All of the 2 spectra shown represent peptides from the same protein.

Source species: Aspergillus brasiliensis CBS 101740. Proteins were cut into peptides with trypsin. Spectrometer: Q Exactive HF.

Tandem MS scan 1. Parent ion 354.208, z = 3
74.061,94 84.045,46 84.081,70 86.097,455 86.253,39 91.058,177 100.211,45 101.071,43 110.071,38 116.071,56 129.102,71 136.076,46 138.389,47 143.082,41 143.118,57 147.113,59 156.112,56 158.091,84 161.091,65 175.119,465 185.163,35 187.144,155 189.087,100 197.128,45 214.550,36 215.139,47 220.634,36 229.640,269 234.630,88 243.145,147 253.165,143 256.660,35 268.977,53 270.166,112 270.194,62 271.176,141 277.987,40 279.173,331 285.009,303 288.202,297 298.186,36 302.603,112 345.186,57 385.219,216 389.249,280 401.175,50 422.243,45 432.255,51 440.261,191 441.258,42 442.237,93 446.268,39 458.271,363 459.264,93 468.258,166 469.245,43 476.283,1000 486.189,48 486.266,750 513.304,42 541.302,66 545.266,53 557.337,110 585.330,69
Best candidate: LRDTVSTLR (0.99)
Peaks accounted for: immonium T (74.061) | immonium L/I (86.097) | y_1-NH3+ (158.091) | int. ST-CO (161.091) | y_1+ (175.119) | int. TL-CO (187.144) | int. ST (189.087) | int. TL-H2O (197.128) | int. TL (215.139) | y_4-H2O++ (229.640) | b_4-H2O++ (234.630) | b_2-NH3+ (253.165) | b_2+ (270.194) | y_2-NH3+ (271.176) | y_5-H2O++ (279.173) | y_2+ (288.202) | b_3+ (385.219) | y_3+ (389.249) | y_4-H2O+ (458.271) | b_4-H2O+ (468.258) | b_4-NH3+ (469.245) | y_4+ (476.283) | b_4+ (486.266) | y_5-H2O+ (557.337) | b_5+ (585.330)

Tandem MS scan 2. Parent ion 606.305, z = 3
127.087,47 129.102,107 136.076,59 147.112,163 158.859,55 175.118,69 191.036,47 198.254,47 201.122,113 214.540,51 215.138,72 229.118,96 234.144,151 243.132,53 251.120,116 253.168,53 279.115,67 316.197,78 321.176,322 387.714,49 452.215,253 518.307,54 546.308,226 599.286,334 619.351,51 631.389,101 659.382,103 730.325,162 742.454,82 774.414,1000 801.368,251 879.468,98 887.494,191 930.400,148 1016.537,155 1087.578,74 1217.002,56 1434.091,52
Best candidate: LREFIDLEAMFMSSK (0.99)
Peaks accounted for: b_2-NH3++ (127.087) | y_1-H2O+ (129.102) | y_1+ (147.112) | int. ID-CO (201.122) | int. LE-CO (215.138) | int. ID (229.118) | y_2+ (234.144) | int. LE (243.132) | int. MF-CO (251.120) | b_2-NH3+ (253.168) | int. MF (279.115) | y_3+ (321.176) | b_6++ (387.714) | y_4+ (452.215) | a_4+ (518.307) | b_4+ (546.308) | y_5+ (599.286) | a_5+ (631.389) | b_5+ (659.382) | y_6+ (730.325) | b_6+ (774.414) | y_7+ (801.368) | b_7+ (887.494) | y_8+ (930.400) | b_8+ (1016.537) | b_9+ (1087.578)

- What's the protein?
  NmrA-like domain-containing protein (ASPBRDRAFT_208055, A0A1L9UF33).

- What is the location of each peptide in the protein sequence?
  LRDTVSTLR (65-73), LREFIDLEAMFMSSK (128-142).

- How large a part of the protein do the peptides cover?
  Residue count: 24 covered of 327 total (7%).